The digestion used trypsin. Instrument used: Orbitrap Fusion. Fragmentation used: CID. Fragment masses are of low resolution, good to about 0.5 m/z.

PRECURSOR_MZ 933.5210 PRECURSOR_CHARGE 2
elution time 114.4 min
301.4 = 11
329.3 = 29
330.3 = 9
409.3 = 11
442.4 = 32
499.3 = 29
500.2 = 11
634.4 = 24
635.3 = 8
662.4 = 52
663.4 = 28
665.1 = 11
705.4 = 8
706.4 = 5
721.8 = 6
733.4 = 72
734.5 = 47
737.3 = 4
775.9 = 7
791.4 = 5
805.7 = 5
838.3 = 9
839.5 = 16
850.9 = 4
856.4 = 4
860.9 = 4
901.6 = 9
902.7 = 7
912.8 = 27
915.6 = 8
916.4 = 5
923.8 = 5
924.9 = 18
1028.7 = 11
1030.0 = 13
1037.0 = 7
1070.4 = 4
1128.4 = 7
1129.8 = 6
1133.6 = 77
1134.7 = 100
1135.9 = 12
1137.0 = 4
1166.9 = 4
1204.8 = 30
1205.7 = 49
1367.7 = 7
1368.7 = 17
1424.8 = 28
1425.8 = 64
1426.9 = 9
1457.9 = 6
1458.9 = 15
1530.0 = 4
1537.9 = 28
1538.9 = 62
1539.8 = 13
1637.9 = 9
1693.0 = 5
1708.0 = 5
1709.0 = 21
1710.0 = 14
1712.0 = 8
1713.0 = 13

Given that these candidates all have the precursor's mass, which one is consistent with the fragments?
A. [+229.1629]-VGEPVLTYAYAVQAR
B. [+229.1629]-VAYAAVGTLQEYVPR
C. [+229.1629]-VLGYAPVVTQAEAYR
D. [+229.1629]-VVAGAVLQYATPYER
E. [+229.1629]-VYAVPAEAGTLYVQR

Answer: C

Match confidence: firm
Annotation: 409.3 [y3] | 737.3 [y6] | 838.3 [y7] | 1133.6 [y10] | 1204.8 [y11] | 1367.7 [y12] | 1424.8 [y13] | 1537.9 [y14] | 329.3 [b1] | 442.4 [b2] | 499.3 [b3] | 662.4 [b4] | 733.4 [b5] | 1028.7 [b8] | 1129.8 [b9] | 1457.9 [b12] | 301.4 [a1] | 634.4 [a4] | 705.4 [a5] | 901.6 [a7] | 924.9 [p-H2O²⁺] | 500.2 [b3+i] | 663.4 [b4+i]